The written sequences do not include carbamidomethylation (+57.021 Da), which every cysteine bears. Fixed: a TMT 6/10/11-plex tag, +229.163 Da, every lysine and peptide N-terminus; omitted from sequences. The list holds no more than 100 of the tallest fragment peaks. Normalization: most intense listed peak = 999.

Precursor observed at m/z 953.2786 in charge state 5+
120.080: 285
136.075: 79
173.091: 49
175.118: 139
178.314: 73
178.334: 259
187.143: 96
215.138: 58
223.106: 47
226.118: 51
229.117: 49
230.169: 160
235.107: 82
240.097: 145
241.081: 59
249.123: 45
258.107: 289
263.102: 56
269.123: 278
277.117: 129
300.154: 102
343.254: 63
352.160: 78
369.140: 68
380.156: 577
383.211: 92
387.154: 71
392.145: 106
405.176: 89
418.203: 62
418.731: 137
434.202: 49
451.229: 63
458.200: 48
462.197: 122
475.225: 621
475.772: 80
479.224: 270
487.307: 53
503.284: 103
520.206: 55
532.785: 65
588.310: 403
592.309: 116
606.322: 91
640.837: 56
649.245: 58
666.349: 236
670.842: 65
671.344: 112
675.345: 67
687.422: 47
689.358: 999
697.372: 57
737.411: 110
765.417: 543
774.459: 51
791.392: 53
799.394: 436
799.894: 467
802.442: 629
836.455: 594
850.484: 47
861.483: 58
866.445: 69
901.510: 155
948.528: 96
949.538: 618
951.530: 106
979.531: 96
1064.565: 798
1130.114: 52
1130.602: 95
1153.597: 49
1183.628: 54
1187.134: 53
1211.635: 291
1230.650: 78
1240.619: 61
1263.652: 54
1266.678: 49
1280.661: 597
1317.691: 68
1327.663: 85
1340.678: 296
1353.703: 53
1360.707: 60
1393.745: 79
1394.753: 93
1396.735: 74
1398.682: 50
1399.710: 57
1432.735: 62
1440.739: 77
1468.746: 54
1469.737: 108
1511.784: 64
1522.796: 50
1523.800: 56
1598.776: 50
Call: LCYVALDFEQEMATAASSSSLEKSYELPD(-h2o)GQVITIGNER
Confidence in the match: high
Other candidates: none
Chemical formula: C202[13C]8H331N49[15N]2O70S2; Backbone bonds with an ion: 22 of 38; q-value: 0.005; Neutral mass: 4761.357 Da
Annotated peaks: 120.080 immonium F | 136.075 immonium Y | 173.091 internal-AT | 175.118 y1+ | 187.143 internal-IT-CO | 215.138 internal-IT | 229.117 internal-LD | 230.169 whole tag | 235.107 internal-DF-CO | 240.097 internal-EQ-H2O | 249.123 internal-FE-CO | 258.107 internal-EQ | 263.102 internal-DF | 277.117 internal-FE | 300.154 internal-ALD | 343.254 b1+ | 369.140 internal-EQE-H2O | 380.156 internal-PD(-h2o)GQ | 387.154 internal-EQE | 392.145 internal-DFE | 405.176 internal-FEQ | 418.203 y3+ | 458.200 y4-NH3+ | 475.225 y4+ | 479.224 internal-PD(-h2o)GQV | 487.307 internal-EK | 503.284 b2+ | 520.206 internal-DFEQ | 588.310 y5+ | 592.309 y11++ | 640.837 y12++ | 666.349 b3+ | 671.344 y6-H2O+ | 687.422 internal-SLEK | 689.358 y6+ | 697.372 y13++ | 765.417 b4+ | 802.442 y7+ | 836.455 b5+ | 901.510 y8+ | 949.538 b6+ | 1064.565 b7+ | 1211.635 b8+ | 1280.661 y12+ | 1340.678 b9+ | 1360.707 y23++ | 1393.745 y13+ | 1394.753 y13+ iso1 | 1440.739 a10+ | 1468.746 b10+ | 1522.796 y14+ | 1523.800 y14+ iso1

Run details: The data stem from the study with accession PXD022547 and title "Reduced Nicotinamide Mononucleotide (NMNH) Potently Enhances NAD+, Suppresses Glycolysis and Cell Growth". organism=Homo sapiens. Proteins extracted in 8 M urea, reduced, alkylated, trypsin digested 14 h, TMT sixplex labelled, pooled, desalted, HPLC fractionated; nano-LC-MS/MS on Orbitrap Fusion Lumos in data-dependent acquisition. Sample details: material: cultured cells. Digested with trypsin. Instrument = Orbitrap Fusion Lumos; fragmentation = HCD.